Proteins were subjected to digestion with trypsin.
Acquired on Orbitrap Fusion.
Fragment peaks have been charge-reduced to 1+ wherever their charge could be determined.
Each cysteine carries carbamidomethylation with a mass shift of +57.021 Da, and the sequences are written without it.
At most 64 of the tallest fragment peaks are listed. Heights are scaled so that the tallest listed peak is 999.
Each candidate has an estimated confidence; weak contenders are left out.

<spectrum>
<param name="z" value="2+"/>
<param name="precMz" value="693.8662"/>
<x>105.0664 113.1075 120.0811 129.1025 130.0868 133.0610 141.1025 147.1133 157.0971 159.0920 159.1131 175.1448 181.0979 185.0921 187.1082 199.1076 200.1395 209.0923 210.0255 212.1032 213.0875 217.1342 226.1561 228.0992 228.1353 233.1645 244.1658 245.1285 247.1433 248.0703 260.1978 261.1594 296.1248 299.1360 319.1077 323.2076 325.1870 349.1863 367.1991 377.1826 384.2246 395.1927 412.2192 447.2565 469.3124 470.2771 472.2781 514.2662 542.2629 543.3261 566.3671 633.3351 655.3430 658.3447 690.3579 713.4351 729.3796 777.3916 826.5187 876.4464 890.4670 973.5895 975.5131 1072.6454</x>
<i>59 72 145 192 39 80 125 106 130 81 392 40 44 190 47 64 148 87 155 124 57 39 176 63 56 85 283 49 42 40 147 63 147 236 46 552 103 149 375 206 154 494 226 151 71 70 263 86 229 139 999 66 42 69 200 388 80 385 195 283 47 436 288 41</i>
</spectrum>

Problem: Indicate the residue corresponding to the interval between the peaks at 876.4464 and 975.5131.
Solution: gap=99.0667; residue=valine (V); residue mass=99.0684

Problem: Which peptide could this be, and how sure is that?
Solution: SPNIVFADAPDLK
Est. probability: 0.99

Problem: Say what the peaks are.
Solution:
  120.0811 imm F
  129.1025 y1-H2O
  130.0868 y1-NH3
  147.1133 y1
  157.0971 a2
  185.0921 b2
  260.1978 y2
  299.1360 b3
  325.1870 internal-PNI
  384.2246 a4
  395.1927 b4-NH3
  412.2192 b4
  472.2781 y4
  658.3447 b6
  729.3796 b7
  876.4464 y8
  975.5131 y9

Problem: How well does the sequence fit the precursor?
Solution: Compared with the calculated m/z (693.8668), the error amounts to -0.9 ppm.

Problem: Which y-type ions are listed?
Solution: y1, y2, y4, y8 and y9.

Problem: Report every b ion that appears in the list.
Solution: b2, b3, b4, b6 and b7.

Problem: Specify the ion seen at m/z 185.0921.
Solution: Peak m/z 185.0921 -> b2: the first 2 residues (SP), charge 1+.